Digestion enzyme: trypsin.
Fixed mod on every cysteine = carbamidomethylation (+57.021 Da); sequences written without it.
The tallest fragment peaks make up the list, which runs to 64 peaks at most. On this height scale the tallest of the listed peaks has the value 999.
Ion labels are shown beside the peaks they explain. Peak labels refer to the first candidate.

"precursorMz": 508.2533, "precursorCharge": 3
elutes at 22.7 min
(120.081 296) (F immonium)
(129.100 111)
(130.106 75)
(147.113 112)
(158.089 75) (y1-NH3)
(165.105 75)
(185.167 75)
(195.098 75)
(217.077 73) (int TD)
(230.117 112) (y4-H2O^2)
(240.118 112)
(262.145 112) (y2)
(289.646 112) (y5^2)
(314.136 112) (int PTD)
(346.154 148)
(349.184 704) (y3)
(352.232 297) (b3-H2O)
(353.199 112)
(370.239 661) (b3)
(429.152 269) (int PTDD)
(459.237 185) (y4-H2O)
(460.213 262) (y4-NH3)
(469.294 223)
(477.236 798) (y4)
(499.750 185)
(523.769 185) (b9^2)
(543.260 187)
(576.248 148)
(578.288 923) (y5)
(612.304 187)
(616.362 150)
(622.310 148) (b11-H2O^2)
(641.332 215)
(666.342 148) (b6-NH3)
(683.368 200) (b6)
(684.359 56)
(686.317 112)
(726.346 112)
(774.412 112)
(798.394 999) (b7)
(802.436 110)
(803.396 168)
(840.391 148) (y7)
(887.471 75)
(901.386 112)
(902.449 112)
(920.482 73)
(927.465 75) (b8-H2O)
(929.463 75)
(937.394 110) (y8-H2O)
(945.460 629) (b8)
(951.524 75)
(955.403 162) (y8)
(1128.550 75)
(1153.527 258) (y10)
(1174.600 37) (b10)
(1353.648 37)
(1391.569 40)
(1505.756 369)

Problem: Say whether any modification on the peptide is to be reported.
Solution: No, none to report.

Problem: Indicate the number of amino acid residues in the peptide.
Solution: It contains 13 residues.

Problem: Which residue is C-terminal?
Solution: The residue is arginine (R).

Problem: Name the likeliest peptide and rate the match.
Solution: KLQPTDDFTQSSR
Reliability: 0.99

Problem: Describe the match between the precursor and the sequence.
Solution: The mass error is -2.8 ppm, as the calculated m/z is 508.2547.

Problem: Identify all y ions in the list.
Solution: y2, y3, y4, y5, y7, y8 and y10.